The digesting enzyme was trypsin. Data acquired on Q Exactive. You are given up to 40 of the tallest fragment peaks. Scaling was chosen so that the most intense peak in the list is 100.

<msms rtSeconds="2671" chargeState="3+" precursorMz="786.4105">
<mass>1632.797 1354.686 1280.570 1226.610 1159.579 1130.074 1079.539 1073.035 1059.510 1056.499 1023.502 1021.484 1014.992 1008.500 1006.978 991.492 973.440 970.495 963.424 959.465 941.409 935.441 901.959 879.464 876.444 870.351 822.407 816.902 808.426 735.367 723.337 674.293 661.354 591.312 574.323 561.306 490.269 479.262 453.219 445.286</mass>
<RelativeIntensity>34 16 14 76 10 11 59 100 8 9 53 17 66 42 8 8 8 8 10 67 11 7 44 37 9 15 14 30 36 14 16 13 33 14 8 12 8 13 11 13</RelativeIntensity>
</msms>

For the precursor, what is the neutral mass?
The expression (m/z − 1.00728) × 3 evaluates to 2356.210 Da.

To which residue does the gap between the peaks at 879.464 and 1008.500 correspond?
The match is glutamate (E): gap 129.036, residue mass 129.043.

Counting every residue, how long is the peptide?
Length: 21 residues.

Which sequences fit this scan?
VLVQDGIYDKFAEAFSEAVQK
Estimated confidence: near certain, 99%
Also possible: n/a

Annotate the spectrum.
445.286 (y4), 574.323 (y5), 661.354 (y6), 808.426 (y7), 879.464 (y8), 1008.500 (y9), 1079.539 (y10), 1226.610 (y11), 1354.686 (y12), 735.367 (y13++), 1632.797 (y14), 816.902 (y14++), 901.959 (y16++), 959.465 (y17++), 1023.502 (y18++), 1073.035 (y19++), 991.492 (y9-NH3), 1014.992 (y18-NH3++)

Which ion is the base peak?
The ion observed at m/z 1073.035 is y19++. It represents the last 19 residues (VQDGIYDKFAEAFSEAVQK), charge 2+.

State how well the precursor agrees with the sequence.
Computed m/z 786.4056, giving +6.2 ppm error.

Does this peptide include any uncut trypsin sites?
1 missed: after K10.

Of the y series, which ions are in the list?
y4, y5, y6, y7, y8, y9, y10, y11, y12, y13, y14, y16, y17, y18 and y19.